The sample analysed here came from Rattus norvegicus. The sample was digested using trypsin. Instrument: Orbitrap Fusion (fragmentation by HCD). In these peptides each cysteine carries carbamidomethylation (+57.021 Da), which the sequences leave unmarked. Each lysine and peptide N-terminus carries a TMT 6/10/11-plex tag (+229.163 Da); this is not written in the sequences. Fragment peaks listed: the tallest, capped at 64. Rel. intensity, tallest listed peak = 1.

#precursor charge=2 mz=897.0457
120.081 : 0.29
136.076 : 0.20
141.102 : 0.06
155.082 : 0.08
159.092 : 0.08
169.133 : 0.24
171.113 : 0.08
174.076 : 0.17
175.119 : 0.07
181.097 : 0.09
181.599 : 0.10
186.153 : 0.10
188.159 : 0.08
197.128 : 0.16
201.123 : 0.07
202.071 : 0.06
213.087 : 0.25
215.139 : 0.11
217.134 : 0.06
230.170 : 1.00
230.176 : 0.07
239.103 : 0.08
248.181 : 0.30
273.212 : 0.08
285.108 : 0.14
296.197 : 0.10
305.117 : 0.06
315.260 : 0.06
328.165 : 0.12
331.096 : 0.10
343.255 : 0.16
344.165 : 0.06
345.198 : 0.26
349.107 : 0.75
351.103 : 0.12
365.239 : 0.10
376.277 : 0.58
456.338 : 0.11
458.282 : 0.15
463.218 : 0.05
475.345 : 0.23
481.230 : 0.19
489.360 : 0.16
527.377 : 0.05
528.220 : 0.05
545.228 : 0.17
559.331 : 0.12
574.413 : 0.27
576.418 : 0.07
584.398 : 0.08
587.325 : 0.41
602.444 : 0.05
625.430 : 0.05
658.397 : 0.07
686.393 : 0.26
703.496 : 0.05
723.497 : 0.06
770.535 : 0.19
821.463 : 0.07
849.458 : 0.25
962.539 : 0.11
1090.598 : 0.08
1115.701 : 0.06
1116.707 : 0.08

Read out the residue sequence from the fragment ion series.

The 2+ precursor at m/z 897.0457 corresponds to a neutral mass of 1792.077 Da.

y series from the C-terminal end, starting value H2O + H+ (19.018):
y1 376.277: +357.259 = K(+229.16)
y2 489.360: +113.083 = L/I
y3 602.444: +113.084 = L/I
y4 703.496: +101.052 = T
Delta (MH+ - last y): 1089.59 = a gap of unknown composition

We read the b series from the N-terminus, starting from a proton (1.007):
b1 345.198: +344.191 = D with the terminal +229.16
b2 458.282: +113.084 = L/I
b3 587.325: +129.043 = E
b4 686.393: +99.068 = V
b5 849.458: +163.065 = Y
b6 962.539: +113.081 = L/I
b7 1090.598: +128.059 = Q

For the matched peptide, DLEVYLQTLLK, the calculated mass is 1792.075 Da. The ladders do not distinguish L from I.

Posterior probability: 99%
Explained peaks: 136.076 Imm-Y | 230.170 intact tag | 345.198 b_1 | 376.277 y_1 | 458.282 b_2 | 489.360 y_2 | 559.331 a_3 | 587.325 b_3 | 602.444 y_3 | 658.397 a_4 | 686.393 b_4 | 703.496 y_4 | 821.463 a_5 | 849.458 b_5 | 962.539 b_6 | 1090.598 b_7